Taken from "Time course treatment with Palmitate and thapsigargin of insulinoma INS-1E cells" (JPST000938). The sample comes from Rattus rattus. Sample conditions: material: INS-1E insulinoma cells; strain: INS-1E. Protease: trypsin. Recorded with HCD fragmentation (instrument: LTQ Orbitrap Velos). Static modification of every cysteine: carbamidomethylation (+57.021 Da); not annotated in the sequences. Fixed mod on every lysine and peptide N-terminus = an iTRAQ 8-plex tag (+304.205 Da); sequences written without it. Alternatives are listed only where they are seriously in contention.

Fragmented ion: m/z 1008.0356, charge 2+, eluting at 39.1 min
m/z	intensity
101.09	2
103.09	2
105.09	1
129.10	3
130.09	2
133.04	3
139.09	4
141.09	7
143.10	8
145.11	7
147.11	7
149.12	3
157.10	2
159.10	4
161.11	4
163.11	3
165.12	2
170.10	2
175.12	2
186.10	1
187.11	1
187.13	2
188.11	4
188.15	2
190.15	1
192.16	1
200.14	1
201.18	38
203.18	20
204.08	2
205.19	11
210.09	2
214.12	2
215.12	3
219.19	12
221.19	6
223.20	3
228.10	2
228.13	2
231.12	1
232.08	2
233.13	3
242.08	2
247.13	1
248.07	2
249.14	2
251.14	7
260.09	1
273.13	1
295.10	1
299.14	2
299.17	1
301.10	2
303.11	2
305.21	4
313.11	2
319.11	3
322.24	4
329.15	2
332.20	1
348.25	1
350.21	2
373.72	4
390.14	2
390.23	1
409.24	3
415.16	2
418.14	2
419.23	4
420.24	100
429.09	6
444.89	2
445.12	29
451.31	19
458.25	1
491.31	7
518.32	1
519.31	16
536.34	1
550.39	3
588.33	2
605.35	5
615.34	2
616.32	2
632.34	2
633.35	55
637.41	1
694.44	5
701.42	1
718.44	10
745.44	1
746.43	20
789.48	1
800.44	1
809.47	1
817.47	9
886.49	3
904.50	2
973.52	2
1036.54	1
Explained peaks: 420.24 = b1; 633.35 = b3; 746.43 = b4; 451.31 = y1; 519.31 = b2; 718.44 = a4; 817.47 = b5; 491.31 = a2; 605.35 = a3; 694.44 = y4; 305.21 = tag ion; 550.39 = y2; 319.11 = internal-ASC; 133.04 = imm. C(cam); 886.49 = b6-H2O; 248.07 = internal-SC; 242.08 = internal-DGS-H2O; 615.34 = b3-H2O; 904.50 = b6; 214.12 = internal-VN; 228.13 = internal-NL; 418.14 = internal-CAAD; 301.10 = internal-ASC-H2O; 616.32 = b3-NH3; 303.11 = internal-CAA; 232.08 = internal-CA; 390.14 = internal-ASCA; 204.08 = internal-CA-CO; 789.48 = a5; 637.41 = y3; 809.47 = y5; 800.44 = b5-NH3; 299.17 = internal-NLA; 200.14 = internal-NL-CO; 187.11 = internal-SV; 260.09 = internal-DGS
Proposed peptide: DVNLASCAADGSVK
How sure: 99%
Modifications: only the fixed ones
Mass error: -2.4 ppm
Share of listed intensity explained: 53%
Bonds covered: 11 of 13
Protein: U4/U6 small nuclear ribonucleoprotein Prp4 (Prpf4, D4A7J8)
Location: 292-305
Neutral mass: 2014.057 Da
Residues whose order the peaks leave open: C7-A9